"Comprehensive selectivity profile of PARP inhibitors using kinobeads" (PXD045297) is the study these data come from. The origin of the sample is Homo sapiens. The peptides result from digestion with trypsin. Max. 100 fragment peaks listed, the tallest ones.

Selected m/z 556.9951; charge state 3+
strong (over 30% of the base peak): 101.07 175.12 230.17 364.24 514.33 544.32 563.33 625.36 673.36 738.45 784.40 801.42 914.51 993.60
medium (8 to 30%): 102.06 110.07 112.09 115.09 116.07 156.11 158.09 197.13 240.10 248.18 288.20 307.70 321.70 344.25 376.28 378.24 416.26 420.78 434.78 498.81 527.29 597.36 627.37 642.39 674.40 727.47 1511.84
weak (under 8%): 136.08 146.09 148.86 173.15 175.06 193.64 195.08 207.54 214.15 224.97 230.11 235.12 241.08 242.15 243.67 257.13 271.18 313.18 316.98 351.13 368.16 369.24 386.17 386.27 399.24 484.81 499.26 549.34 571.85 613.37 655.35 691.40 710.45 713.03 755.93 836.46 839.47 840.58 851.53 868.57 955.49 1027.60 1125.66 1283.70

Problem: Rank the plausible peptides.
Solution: [TMT6plex]-RQQLLQEQQLR
Assignment confidence: near certain, 99%

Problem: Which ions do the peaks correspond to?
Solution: imm. Q (101.07), imm. E (102.06), imm. R-17 (112.09), y_1-17 (158.09), y_1 (175.12), b_1^2 (193.64), QL-28 internal (214.15), intact tag (230.17), QL internal (242.15), QQ internal (257.13), y_2-17 (271.18), y_2 (288.20), b_3-17^2 (313.18), b_3^2 (321.70), QEQ-18 internal (368.16), b_4^2 (378.24), QEQ internal (386.17), b_1 (386.27), y_3-17 (399.24), y_3 (416.26), b_5^2 (434.78), b_6^2 (498.81), b_2 (514.33), y_4-17 (527.29), y_4 (544.32), b_7^2 (563.33), b_3-17 (625.36), b_8^2 (627.37), b_3 (642.39), y_5-18 (655.35), y_5 (673.36), b_9^2 (691.40), b_4-17 (738.45), y_6-17 (784.40), y_6 (801.42), b_5-17 (851.53), b_5 (868.57), y_7 (914.51), y_8 (1027.60), b_7 (1125.66), y_10 (1283.70)